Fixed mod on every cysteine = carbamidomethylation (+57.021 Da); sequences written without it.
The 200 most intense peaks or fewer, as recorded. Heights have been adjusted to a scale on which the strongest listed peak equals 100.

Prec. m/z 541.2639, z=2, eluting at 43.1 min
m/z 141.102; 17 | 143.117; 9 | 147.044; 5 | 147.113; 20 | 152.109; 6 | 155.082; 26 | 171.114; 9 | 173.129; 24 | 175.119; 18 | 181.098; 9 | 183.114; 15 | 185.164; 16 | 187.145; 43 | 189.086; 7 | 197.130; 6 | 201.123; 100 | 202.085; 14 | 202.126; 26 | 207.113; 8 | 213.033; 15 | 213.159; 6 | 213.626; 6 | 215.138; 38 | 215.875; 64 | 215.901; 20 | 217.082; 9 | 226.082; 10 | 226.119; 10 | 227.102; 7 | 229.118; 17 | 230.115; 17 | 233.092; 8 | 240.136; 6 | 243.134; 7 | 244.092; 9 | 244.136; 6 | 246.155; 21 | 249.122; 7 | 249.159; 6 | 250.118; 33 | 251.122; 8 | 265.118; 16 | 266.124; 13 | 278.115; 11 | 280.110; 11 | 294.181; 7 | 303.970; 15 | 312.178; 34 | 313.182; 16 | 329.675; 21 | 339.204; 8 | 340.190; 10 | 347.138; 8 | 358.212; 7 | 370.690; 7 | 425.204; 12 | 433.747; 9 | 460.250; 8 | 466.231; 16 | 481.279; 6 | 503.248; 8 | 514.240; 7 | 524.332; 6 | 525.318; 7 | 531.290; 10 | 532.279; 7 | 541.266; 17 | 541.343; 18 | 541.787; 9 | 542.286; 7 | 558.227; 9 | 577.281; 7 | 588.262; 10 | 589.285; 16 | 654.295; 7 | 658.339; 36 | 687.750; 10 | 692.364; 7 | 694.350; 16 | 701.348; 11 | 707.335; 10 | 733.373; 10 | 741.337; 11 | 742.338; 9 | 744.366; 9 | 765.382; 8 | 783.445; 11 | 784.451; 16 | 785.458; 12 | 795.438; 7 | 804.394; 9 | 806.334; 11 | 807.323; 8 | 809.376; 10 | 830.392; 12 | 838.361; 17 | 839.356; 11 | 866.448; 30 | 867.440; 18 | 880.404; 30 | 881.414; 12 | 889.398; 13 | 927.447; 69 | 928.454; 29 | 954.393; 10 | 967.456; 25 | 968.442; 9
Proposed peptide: GPPELYYDK - very likely
Mods: none
Formula: C51H72N10O16
Theoretical neutral mass: 1080.5128 Da
Error: +0.4 ppm
Share of listed intensity explained: 13%
Bond coverage: 6 of 8
Protein: 18S rRNA (guanine-N(7))-methyltransferase (BUD23, Q58DP0)
Organism: Bos taurus
Measured neutral mass: 1080.513 Da
Annotated peaks: 147.113 -> y1, 155.082 -> b2, 425.204 -> y3, 541.266 -> parent^2+, 588.262 -> y4, 701.348 -> y5, 830.392 -> y6, 927.447 -> y7, 928.454 -> y7 13C

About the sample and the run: organism=Bos taurus. Sample conditions: material: hypothalamic arcuate nucleus. The digest was prepared with trypsin. Spectra were recorded on Q Exactive HF using HCD fragmentation.